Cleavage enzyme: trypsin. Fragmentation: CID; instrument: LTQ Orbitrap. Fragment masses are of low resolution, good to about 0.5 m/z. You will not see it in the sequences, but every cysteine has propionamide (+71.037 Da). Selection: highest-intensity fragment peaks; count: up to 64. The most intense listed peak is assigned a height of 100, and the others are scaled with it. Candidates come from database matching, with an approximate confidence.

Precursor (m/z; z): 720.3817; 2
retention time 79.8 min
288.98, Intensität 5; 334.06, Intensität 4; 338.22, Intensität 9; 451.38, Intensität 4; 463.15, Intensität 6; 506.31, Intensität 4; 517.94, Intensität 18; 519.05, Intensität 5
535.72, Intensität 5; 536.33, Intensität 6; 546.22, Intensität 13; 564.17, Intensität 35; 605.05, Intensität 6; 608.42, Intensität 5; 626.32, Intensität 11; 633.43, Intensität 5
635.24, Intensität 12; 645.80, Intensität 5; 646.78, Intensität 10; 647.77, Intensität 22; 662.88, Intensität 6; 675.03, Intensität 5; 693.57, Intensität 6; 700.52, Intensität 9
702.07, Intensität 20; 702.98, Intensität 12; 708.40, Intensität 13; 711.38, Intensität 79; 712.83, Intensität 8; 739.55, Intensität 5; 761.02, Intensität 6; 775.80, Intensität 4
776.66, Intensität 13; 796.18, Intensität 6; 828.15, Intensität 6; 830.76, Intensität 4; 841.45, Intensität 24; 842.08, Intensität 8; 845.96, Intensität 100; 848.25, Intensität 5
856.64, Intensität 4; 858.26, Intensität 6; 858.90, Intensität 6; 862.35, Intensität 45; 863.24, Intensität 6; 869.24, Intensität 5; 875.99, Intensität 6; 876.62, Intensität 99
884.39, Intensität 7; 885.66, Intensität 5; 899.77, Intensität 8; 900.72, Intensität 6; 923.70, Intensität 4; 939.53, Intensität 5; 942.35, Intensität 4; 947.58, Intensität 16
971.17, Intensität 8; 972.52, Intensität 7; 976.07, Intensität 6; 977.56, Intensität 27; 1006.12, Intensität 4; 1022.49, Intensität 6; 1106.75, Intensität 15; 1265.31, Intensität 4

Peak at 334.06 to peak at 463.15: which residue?
A difference of 129.09 is observed; it matches glutamate (E), residue mass 129.04.

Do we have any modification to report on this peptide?
No, there is none to report.

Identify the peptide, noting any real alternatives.
* GIYETPGGTILYR (confidence 0.99)

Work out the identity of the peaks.
334.06: b3, 338.22: y2, 451.38: y3, 463.15: b4, 536.33: a5, 546.22: b5-H2O, 564.17: b5 or y4, 626.32: y11-H2O++, 635.24: y11++, 700.52: b7-H2O, 711.38: precursor-H2O++, 876.62: y8, 977.56: y9, 1106.75: y10

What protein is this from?
Argininosuccinate synthase (argG, A0A4P9C4Q6), residues 272 to 284.

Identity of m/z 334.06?
What appears at m/z 334.06 is b3, namely the first 3 residues (GIY), charge 1+.

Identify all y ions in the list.
y2, y3, y8, y9, y10 and y11.

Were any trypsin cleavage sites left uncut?
Zero.